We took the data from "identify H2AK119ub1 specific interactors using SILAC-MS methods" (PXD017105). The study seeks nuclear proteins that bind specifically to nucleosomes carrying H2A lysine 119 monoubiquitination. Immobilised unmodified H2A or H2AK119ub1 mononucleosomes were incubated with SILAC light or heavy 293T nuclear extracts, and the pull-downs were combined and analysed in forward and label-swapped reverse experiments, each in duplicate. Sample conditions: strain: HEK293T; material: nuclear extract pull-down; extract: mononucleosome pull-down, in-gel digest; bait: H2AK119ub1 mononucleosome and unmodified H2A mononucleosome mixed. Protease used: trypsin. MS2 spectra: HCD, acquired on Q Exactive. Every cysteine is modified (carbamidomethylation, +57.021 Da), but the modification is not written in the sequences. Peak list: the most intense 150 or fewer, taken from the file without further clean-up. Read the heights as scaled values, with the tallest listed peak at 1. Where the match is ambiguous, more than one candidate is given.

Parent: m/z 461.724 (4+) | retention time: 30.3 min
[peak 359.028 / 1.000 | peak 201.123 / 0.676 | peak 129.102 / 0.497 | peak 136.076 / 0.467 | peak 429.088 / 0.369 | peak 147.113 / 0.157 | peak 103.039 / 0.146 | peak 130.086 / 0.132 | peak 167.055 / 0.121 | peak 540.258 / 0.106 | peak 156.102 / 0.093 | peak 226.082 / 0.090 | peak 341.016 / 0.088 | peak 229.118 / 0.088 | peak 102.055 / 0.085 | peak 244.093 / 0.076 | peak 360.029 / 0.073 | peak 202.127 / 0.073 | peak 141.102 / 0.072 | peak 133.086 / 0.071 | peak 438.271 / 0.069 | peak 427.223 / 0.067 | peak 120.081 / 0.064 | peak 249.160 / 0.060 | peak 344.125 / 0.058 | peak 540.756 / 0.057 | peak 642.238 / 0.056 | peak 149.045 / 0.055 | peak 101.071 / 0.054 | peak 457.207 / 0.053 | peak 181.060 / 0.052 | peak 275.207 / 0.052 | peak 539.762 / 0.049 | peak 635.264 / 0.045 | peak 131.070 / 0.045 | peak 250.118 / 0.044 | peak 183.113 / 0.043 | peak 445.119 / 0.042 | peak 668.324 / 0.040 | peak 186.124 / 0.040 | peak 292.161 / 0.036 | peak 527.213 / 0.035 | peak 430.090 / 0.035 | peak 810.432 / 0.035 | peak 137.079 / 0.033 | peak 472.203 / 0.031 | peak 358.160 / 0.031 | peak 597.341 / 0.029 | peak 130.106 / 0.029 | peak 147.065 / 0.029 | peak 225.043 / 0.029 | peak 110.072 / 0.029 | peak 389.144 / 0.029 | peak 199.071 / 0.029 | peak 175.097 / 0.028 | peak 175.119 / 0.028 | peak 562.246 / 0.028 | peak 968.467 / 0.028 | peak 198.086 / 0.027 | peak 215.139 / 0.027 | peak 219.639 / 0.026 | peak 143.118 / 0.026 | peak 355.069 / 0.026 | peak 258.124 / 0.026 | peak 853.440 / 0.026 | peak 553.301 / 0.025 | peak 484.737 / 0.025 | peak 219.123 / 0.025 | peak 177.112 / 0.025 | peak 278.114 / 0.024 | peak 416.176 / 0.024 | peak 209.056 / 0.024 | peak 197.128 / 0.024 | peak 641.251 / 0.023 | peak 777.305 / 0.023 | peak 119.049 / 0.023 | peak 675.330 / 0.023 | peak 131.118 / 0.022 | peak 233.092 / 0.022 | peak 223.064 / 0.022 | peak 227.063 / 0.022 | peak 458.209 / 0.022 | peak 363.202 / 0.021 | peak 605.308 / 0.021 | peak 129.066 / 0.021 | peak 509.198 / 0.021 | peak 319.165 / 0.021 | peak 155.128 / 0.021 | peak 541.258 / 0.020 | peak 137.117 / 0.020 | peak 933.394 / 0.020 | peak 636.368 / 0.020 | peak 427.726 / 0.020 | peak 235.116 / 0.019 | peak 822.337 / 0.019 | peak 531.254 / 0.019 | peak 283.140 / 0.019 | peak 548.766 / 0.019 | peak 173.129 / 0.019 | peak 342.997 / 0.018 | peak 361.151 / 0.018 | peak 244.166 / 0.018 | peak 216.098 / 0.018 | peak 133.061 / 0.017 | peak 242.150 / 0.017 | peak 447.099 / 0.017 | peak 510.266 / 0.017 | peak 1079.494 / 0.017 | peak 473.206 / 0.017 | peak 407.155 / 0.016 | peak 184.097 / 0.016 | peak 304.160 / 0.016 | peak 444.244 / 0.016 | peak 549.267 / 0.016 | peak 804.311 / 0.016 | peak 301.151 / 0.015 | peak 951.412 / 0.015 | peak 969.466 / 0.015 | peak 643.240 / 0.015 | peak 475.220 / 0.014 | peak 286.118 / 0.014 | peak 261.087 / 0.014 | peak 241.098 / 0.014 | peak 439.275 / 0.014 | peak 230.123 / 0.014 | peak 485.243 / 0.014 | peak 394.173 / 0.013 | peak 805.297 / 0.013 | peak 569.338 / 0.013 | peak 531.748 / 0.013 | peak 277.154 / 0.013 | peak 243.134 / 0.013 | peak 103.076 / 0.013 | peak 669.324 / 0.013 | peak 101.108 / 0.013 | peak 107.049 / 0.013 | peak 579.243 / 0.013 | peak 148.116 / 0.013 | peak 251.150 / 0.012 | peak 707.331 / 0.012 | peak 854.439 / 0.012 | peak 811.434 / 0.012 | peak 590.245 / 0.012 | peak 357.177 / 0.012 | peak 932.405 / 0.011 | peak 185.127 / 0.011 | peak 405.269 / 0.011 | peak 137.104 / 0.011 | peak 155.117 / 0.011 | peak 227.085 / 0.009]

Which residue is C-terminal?
Lysine [K].

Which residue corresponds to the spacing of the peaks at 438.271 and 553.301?
A difference of 115.030 is observed; it matches aspartate (D), residue mass 115.027.

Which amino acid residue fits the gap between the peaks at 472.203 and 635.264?
Gap of 163.061 observed, consistent with residue mass 163.063 for tyrosine (Y).

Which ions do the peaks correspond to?
147.113 (y1), 275.207 (y2), 438.271 (y3), 219.639 (y3++), 553.301 (y4), 277.154 (y4++), 668.324 (y5), 853.440 (y7), 427.223 (y7++), 968.467 (y8), 484.737 (y8++), 548.766 (y9++), 605.308 (y10++), 229.118 (b2), 358.160 (b3), 472.203 (b4), 635.264 (b5), 129.102 (y1-H2O), 130.086 (y1-NH3), 1079.494 (y9-NH3), 539.762 (y9-H2O++), 540.258 (y9-NH3++), 201.123 (a2), 301.151 (int DGK), 357.177 (int IEN), 389.144 (int ENY-H2O), 407.155 (int ENY), 416.176 (int DGKD), 101.071 (immonium Q), 101.108 (immonium K), 102.055 (immonium E), 136.076 (immonium Y), 130.106 (y1-H2O M+1), 137.079 (immonium Y M+1), 148.116 (y1 M+1), 202.127 (a2 M+1), 230.123 (b2 M+1), 427.726 (y7++ M+1), 439.275 (y3 M+1), 473.206 (b4 M+1), 485.243 (y8++ M+1), 540.756 (y9-NH3++ M+1), 541.258 (y9-NH3++ M+2), 549.267 (y9++ M+1), 669.324 (y5 M+1), 854.439 (y7 M+1), 969.466 (y8 M+1)

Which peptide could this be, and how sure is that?
- DIENYIQDGKDDYKK: high, 99%

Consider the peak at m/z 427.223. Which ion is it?
mz=427.223; ion=y7++; description=the last 7 residues (GKDDYKK), charge 2+

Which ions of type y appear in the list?
y1, y2, y3, y4, y5, y7, y8, y9 and y10.

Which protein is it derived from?
DNA repair protein RAD50 (RAD50, Q92878), residues 960 to 974.